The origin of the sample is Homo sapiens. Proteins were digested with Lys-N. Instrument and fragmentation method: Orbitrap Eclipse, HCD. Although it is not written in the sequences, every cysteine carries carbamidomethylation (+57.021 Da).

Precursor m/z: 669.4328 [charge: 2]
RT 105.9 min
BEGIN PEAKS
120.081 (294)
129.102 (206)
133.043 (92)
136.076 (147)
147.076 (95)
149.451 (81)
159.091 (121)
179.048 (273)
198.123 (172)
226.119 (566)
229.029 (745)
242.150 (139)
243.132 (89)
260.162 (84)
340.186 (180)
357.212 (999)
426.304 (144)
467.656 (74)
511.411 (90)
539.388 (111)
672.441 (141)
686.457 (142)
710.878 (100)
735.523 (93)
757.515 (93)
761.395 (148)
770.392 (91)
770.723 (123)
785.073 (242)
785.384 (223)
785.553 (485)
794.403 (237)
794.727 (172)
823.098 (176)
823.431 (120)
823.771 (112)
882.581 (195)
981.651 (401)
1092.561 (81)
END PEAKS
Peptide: KAIIIFVPVPQL
Probability: 99%
Mods: none
Elemental formula: C67H112N14O14
Precursor error: +2.1 ppm
Cleavages seen: 6 of 11
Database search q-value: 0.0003
Protein: Small ribosomal subunit protein eS7 (RPS7, P62081)
Species: Homo sapiens
Measured neutral mass: 1336.851 Da
Peak annotations: y3 357.212, b9 981.651, imm F 120.081, b8 882.581, y3-NH3 340.186, b4 426.304, b6 686.457, y2-H2O 242.150, b5 539.388, y2-NH3 243.132, y2 260.162